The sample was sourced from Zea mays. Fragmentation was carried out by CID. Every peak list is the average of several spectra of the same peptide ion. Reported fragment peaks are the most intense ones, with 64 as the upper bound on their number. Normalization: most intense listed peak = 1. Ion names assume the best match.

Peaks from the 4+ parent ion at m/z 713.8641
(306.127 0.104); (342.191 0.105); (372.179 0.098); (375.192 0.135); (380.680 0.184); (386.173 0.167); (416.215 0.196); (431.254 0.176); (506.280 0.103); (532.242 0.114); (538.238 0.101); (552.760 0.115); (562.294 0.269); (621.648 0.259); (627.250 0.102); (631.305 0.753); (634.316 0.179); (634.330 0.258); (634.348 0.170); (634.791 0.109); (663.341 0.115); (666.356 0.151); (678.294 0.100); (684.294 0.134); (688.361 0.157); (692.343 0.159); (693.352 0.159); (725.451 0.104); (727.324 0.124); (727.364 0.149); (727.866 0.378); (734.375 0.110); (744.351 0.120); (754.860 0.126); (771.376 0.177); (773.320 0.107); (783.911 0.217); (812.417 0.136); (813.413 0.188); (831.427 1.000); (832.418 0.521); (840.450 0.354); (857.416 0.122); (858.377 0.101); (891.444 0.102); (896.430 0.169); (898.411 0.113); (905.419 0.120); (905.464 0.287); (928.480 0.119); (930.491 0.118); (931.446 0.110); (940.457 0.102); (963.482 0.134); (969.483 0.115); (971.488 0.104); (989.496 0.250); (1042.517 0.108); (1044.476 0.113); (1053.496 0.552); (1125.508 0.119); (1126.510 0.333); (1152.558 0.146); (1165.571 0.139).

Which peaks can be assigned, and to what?
831.427 y8, 832.418 y8 isotope, 840.450 y16++, 562.294 y5, 634.330 y12++, 989.496 y19-NH3++, 783.911 y15++, 416.215 y8++, 813.413 y8-H2O, 771.376 b7, 431.254 y4, 727.364 y14++, 905.419 b17++, 930.491 y9, 663.341 y6, 969.483 y18++, 898.411 b9-NH3, 1044.476 b10, 734.375 y7

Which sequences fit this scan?
1. ILANTEESGEELIADSHLVPATMVGQK (prob. 99%)